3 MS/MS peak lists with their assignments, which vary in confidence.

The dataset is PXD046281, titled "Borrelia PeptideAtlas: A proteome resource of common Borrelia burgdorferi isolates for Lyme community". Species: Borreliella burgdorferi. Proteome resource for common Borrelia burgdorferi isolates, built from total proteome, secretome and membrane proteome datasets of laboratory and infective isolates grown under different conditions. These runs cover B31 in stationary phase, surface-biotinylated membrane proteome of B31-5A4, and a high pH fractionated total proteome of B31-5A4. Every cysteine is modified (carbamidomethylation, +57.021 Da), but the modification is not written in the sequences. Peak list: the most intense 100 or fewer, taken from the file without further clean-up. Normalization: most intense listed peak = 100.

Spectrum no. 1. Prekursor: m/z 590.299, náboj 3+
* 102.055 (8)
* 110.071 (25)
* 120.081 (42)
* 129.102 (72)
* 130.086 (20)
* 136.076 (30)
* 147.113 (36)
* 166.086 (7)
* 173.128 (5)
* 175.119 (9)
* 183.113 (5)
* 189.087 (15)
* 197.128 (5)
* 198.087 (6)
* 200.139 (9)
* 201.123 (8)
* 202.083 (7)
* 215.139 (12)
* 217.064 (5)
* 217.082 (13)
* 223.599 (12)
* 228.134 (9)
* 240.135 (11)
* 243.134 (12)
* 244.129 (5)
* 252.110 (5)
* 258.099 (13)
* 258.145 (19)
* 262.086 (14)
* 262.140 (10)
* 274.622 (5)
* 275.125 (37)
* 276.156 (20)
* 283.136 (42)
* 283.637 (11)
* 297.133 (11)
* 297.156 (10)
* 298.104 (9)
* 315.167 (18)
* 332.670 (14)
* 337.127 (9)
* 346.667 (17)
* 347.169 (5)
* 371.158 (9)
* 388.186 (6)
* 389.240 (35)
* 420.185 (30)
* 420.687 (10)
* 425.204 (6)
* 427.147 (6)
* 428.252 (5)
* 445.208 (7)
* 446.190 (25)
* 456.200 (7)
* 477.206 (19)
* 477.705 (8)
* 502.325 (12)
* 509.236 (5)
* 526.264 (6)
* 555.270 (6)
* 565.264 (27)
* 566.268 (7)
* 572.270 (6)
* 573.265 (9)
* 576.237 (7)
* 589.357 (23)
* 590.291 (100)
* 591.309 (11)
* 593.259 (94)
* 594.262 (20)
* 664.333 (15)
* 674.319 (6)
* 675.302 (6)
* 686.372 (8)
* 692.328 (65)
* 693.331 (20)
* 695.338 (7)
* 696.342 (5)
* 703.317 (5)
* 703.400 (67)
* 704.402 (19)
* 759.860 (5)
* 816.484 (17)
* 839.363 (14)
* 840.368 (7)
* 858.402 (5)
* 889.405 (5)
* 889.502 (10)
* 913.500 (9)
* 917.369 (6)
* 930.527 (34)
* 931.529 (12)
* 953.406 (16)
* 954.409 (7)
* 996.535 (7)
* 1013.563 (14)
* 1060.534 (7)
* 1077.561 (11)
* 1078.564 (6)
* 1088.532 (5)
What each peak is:
* 147.113 = y1 +K
* 276.156 = y2 +E
* 389.240 = y3 +L
* 502.325 = y4 +I
* 703.400 = y6 +NS
* 816.484 = y7 +L
* 930.527 = y8 +N
* 1077.561 = y9 +M(ox)
* 275.125 = b2 +HH
* 446.190 = b4 +NG
* 223.599 = b4^2+
* 593.259 = b5 +F
* 297.133 = b5^2+
* 692.328 = b6 +V
* 346.667 = b6^2+
* 839.363 = b7 +M(ox)
* 420.185 = b7^2+
* 953.406 = b8 +N
* 477.206 = b8^2+
* 129.102 = y1-H2O
* 130.086 = y1-NH3
* 258.145 = y2-H2O
* 686.372 = y6-NH3
* 913.500 = y8-NH3
* 1013.563 = y9-CH4SO
* 1060.534 = y9-NH3
* 371.158 = b3-H2O
* 576.237 = b5-NH3
* 674.319 = b6-H2O
* 675.302 = b6-NH3
* 889.405 = b8-CH4SO
* 565.264 = a5
* 664.333 = a6
* 590.291 = precursor^3+
* 173.128 = int SI-CO
* 183.113 = int SI-H2O
* 200.139 = int NL-CO
* 201.123 = int SI
* 202.083 = int NS
* 215.139 = int LE-CO
* 228.134 = int NL
* 243.134 = int LE
* 252.110 = int HN
* 262.086 = int M(ox)N
* 297.156 = int LNS-H2O
* 315.167 = int LNS
* 428.252 = int LNSI
* 456.200 = int HNGF
* 102.055 = immonium E
* 110.071 = immonium H
* 120.081 = immonium F
* 347.169 = b6^2+ isotope
* 420.687 = b7^2+ isotope
* 477.705 = b8^2+ isotope
* 566.268 = a5 isotope
* 594.262 = b5 isotope
* 693.331 = b6 isotope
* 704.402 = y6 isotope
* 840.368 = b7 isotope
* 931.529 = y8 isotope
* 954.409 = b8 isotope
* 1078.564 = y9 isotope
Putative peptide: HHNGFVM(ox)NLNSILEK (prob. 99%)
Calculated monoisotopic mass: 1767.8726 Da | Bond coverage: 11 of 14

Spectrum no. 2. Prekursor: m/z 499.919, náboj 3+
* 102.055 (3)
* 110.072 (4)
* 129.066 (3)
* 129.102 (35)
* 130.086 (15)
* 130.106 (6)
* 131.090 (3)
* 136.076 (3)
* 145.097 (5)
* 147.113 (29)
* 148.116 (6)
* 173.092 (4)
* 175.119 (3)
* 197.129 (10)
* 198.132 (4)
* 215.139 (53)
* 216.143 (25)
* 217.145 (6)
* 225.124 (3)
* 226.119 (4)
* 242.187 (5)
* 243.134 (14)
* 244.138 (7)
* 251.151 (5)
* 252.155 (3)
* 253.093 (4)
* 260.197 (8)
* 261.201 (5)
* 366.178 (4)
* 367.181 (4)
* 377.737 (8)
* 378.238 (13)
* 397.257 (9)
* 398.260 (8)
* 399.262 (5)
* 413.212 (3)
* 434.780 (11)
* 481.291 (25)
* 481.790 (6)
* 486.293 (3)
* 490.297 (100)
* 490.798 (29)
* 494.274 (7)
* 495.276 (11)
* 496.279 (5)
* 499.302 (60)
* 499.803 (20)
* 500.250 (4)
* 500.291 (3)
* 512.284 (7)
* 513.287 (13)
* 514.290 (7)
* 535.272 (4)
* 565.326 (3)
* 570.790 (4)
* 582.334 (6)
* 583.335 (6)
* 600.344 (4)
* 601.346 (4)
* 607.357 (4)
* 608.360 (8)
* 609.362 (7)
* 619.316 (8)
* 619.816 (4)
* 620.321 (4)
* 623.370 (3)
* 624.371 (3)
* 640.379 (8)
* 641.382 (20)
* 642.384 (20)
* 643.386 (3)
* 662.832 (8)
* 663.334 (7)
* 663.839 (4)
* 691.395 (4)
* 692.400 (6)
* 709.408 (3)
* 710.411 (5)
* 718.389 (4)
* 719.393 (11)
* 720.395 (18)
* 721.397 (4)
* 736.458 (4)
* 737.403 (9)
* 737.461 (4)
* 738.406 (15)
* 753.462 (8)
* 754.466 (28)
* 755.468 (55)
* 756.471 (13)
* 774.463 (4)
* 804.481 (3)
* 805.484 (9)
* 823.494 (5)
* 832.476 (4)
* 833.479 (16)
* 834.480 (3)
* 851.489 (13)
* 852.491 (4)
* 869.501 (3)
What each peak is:
* 147.113 = y1 +K
* 260.197 = y2 +I
* 243.134 = b2 +(ac)-SI
* 755.468 = b7
* 378.238 = b7^2+
* 129.102 = y1-H2O
* 130.086 = y1-NH3
* 242.187 = y2-H2O
* 494.274 = y9-H3PO4^2+
* 619.316 = y11-H2O^2+
* 225.124 = b2-H2O
* 737.461 = b7-H2O
* 102.055 = a1
* 215.139 = a2
* 130.106 = y1-H2O isotope
* 131.090 = y1-NH3 isotope
* 148.116 = y1 isotope
* 619.816 = y11-H2O^2+ isotope
* 620.321 = y11-H2O^2+ 2nd isotope
* 756.471 = b7 isotope
Putative peptide: (ac)-SIIGLKTNS(ph)N(deam)SIK (prob. 30%); alternatively (ac)-SIIGLKT(ph)NSN(deam)SIK (prob. 30%); alternatively (ac)-SIIGLKTNSN(deam)S(ph)IK (prob. 15%); alternatively (ac)-SIIGLKT(ph)N(deam)SNSIK (prob. 10%)
The site of the modification is ambiguous.

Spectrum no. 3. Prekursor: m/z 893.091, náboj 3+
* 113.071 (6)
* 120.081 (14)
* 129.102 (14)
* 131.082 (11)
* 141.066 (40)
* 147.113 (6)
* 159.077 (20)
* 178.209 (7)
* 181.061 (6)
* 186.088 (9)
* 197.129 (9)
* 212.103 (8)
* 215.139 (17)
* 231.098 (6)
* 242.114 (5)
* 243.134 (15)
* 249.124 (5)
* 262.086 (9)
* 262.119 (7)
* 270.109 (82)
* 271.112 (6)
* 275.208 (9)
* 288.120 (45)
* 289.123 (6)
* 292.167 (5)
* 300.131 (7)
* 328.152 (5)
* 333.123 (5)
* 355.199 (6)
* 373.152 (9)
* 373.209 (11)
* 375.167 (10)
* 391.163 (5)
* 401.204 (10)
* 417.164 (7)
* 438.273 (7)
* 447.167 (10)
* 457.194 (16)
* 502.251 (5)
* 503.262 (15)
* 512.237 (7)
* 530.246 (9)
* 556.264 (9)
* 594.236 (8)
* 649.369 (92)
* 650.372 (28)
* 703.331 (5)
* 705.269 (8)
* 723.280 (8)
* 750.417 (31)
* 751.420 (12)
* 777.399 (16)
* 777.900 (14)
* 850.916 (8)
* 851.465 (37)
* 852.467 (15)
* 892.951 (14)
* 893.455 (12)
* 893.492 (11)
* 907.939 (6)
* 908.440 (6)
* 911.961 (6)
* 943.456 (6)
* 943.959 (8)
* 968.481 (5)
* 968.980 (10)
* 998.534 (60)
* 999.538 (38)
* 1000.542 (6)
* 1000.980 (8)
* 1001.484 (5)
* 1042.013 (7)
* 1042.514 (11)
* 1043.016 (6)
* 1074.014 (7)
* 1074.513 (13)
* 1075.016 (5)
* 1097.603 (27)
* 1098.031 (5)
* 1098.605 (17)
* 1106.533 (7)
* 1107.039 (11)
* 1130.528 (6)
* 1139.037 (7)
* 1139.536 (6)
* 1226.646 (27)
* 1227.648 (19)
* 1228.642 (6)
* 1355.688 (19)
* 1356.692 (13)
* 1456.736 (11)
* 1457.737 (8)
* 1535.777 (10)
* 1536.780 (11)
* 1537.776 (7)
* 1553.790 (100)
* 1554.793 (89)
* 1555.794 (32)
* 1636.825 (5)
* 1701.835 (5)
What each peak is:
* 147.113 = y1 +K
* 275.208 = y2 +K
* 438.273 = y3 +Y
* 649.369 = y5 +PN
* 750.417 = y6 +T
* 851.465 = y7 +T
* 998.534 = y8 +F
* 1097.603 = y9 +V
* 1226.646 = y10 +E
* 1355.688 = y11 +E
* 1456.736 = y12 +T
* 1553.790 = y13 +P
* 777.399 = y13^2+
* 850.916 = y14^2+ +M(ox)
* 907.939 = y15^2+ +N
* 943.456 = y16^2+ +A
* 1074.014 = y18^2+ +FN
* 159.077 = b2 +GT
* 288.120 = b3 +E
* 401.204 = b4 +I
* 530.246 = b5 +E
* 129.102 = y1-H2O
* 1535.777 = y13-H2O
* 1636.825 = y14-CH4SO
* 1042.013 = y18-CH4SO^2+
* 141.066 = b2-H2O
* 270.109 = b3-H2O
* 512.237 = b5-H2O
* 131.082 = a2
* 373.209 = a4
* 502.251 = a5
* 186.088 = int NA
* 212.103 = int PN
* 215.139 = int EI-CO
* 231.098 = int TE
* 243.134 = int EI
* 249.124 = int FT
* 262.086 = int NM(ox)
* 262.119 = int FN
* 292.167 = int YK
* 300.131 = int NAN
* 328.152 = int PTE
* 333.123 = int ANM(ox)
* 373.152 = int EFN-H2O
* 375.167 = int PNY
* 391.163 = int EFN
* 447.167 = int NANM(ox)
* 457.194 = int PTEE
* 503.262 = int PNYK
* 556.264 = int PTEEV
* 703.331 = int PTEEVF
* 120.081 = immonium F
* 271.112 = b3-H2O isotope
* 289.123 = b3 isotope
* 650.372 = y5 isotope
* 751.420 = y6 isotope
* 777.900 = y13^2+ isotope
* 852.467 = y7 isotope
* 908.440 = y15^2+ isotope
* 943.959 = y16^2+ isotope
* 999.538 = y8 isotope
* 1000.542 = y8 2nd isotope
* 1042.514 = y18-CH4SO^2+ isotope
* 1043.016 = y18-CH4SO^2+ 2nd isotope
* 1074.513 = y18^2+ isotope
* 1075.016 = y18^2+ 2nd isotope
* 1098.605 = y9 isotope
* 1227.648 = y10 isotope
* 1228.642 = y10 2nd isotope
* 1356.692 = y11 isotope
* 1457.737 = y12 isotope
* 1536.780 = y13-H2O isotope
* 1537.776 = y13-H2O 2nd isotope
* 1554.793 = y13 isotope
* 1555.794 = y13 2nd isotope
Putative peptide: GTEIEFNANM(ox)PTEEVFTTPNYKK picked at isotope +1 (prob. 98%)
Calculated monoisotopic mass: 2675.2425 Da | Bond coverage: 19 of 22